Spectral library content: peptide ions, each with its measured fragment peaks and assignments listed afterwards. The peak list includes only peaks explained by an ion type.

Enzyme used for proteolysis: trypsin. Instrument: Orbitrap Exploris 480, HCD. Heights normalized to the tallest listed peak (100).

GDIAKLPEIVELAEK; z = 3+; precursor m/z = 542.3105
```
129.102 = 100 [y1-H2O]
130.086 = 14 [y1-NH3]
145.061 = 17 [a2]
147.113 = 35 [y1]
157.133 = 39 [int IA-CO]
173.056 = 23 [b2]
185.128 = 40 [int IA]
185.165 = 14 [int IV-CO]
199.108 = 8 [int PE-CO]
200.139 = 37 [int AK]
201.087 = 9 [int AE]
201.123 = 29 [int DI-CO]
213.159 = 9 [int IV]
227.103 = 19 [int PE]
229.118 = 21 [int DI]
243.135 = 9 [int EI]
258.145 = 24 [a3]
276.156 = 24 [y2]
286.140 = 15 [b3]
313.224 = 19 [int IAK]
314.170 = 12 [int ELA]
340.186 = 20 [int LPE]
342.203 = 16 [int EIV]
344.698 = 8 [y6++]
347.193 = 39 [y3]
357.176 = 14 [b4]
426.307 = 15 [int IAKL]
460.276 = 49 [y4]
485.273 = 11 [b5]
514.286 = 14 [y9++]
571.308 = 20 [y5-H2O]
580.345 = 18 [b6-H2O]
589.319 = 76 [y5]
598.356 = 59 [b6]
688.387 = 78 [y6]
801.472 = 28 [y7]
806.441 = 8 [b8-H2O]
824.450 = 57 [b8]
930.523 = 10 [y8]
937.534 = 25 [b9]
1027.566 = 67 [y9]
1140.651 = 10 [y10]
```
How sure: confident

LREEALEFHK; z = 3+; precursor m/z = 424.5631
```
110.071 = 69 [imm(H)]
120.081 = 45 [imm(F)]
127.087 = 23 [b2-NH3++]
129.102 = 53 [y1-H2O]
130.086 = 31 [y1-NH3]
147.113 = 44 [y1]
253.166 = 14 [b2-NH3]
264.644 = 8 [b4++]
266.161 = 18 [y2-H2O]
284.172 = 39 [y2]
285.135 = 22 [int FH]
396.167 = 14 [int EFH-H2O]
399.235 = 12 [b3]
414.177 = 22 [int EFH]
431.240 = 22 [y3]
500.283 = 32 [a4]
528.279 = 76 [b4]
542.272 = 30 [y4-H2O]
560.282 = 43 [y4]
571.319 = 31 [a5]
599.314 = 100 [b5]
673.366 = 14 [y5]
684.406 = 8 [a6]
712.399 = 16 [b6]
```
How sure: confident

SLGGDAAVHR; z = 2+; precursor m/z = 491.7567
```
110.071 = 60 [imm(H)]
112.087 = 9 [imm(R-NH3)]
157.109 = 4 [y1-H2O]
158.092 = 7 [y1-NH3]
173.129 = 100 [a2]
175.119 = 44 [y1]
201.124 = 23 [b2]
240.134 = 4 [b3-H2O]
312.179 = 8 [y2]
391.699 = 9 [y8++]
411.247 = 7 [y3]
448.238 = 3 [y9++]
482.285 = 10 [y4]
553.320 = 23 [y5]
668.347 = 6 [y6]
725.369 = 11 [y7]
782.390 = 86 [y8]
```
How sure: confident

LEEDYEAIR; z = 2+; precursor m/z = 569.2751
```
136.076 = 29 [imm(Y)]
175.119 = 25 [y1]
215.139 = 73 [a2]
243.134 = 33 [b2]
288.203 = 6 [y2]
359.240 = 19 [y3]
488.283 = 18 [y4]
651.346 = 49 [y5]
766.373 = 38 [y6]
877.405 = 13 [y7-H2O]
895.415 = 100 [y7]
1006.446 = 11 [y8-H2O]
1024.458 = 42 [y8]
```
How sure: confident

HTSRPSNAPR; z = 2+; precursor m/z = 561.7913
```
110.071 = 69 [imm(H)]
112.087 = 6 [imm(R-NH3)]
157.108 = 2 [y1-H2O]
175.119 = 17 [y1]
211.119 = 6 [a2]
221.103 = 4 [b2-H2O]
239.114 = 21 [b2]
255.145 = 15 [y2-NH3]
272.173 = 9 [y2]
343.209 = 4 [y3]
399.223 = 2 [y7++]
417.203 = 2 [b8-H2O++]
426.208 = 8 [b8++]
440.226 = 5 [y4-NH3]
442.738 = 8 [y8++]
465.221 = 3 [b4-NH3]
474.735 = 2 [b9++]
482.246 = 10 [b4]
493.261 = 7 [y9++]
552.786 = 70 [precursor-H2O++]
553.281 = 100 [precursor-NH3++]
623.325 = 2 [y6-H2O]
624.306 = 2 [y6-NH3]
641.337 = 36 [y6]
780.371 = 7 [b7]
823.417 = 14 [a8]
833.398 = 2 [b8-H2O]
834.389 = 3 [b8-NH3]
851.411 = 15 [b8]
867.442 = 29 [y8-NH3]
948.459 = 8 [b9]
968.489 = 28 [y9-NH3]
985.520 = 2 [y9]
```
How sure: confident

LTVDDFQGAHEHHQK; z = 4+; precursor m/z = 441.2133
```
110.071 = 32 [imm(H)]
120.081 = 100 [imm(F)]
129.102 = 24 [y1-H2O]
130.086 = 8 [y1-NH3]
147.113 = 10 [y1]
173.129 = 50 [int TV-CO]
183.113 = 7 [int TV-H2O]
187.144 = 22 [a2]
197.128 = 8 [b2-H2O]
201.124 = 9 [int TV]
215.139 = 18 [b2]
231.062 = 4 [int DD]
257.162 = 10 [y2-H2O]
258.145 = 15 [y2-NH3]
266.125 = 11 [int HQ]
275.126 = 5 [int HH]
275.172 = 10 [y2]
276.134 = 4 [int FQ]
296.197 = 5 [b3-H2O]
330.130 = 9 [int VDD]
408.201 = 10 [y6++]
412.230 = 16 [y3]
431.179 = 5 [int TVDD]
472.227 = 25 [y8++]
527.253 = 7 [y9-H2O++]
527.745 = 31 [y9-NH3++]
532.227 = 5 [int EHHQ]
544.261 = 9 [b5]
549.289 = 11 [y4]
609.793 = 11 [y10++]
658.793 = 4 [y11-NH3++]
667.305 = 8 [y11++]
678.333 = 11 [y5]
715.813 = 4 [y12-H2O++]
716.309 = 7 [y12-NH3++]
724.819 = 26 [y12++]
815.391 = 9 [y6]
943.449 = 10 [y8]
1054.486 = 4 [y9-NH3]
```
How sure: confident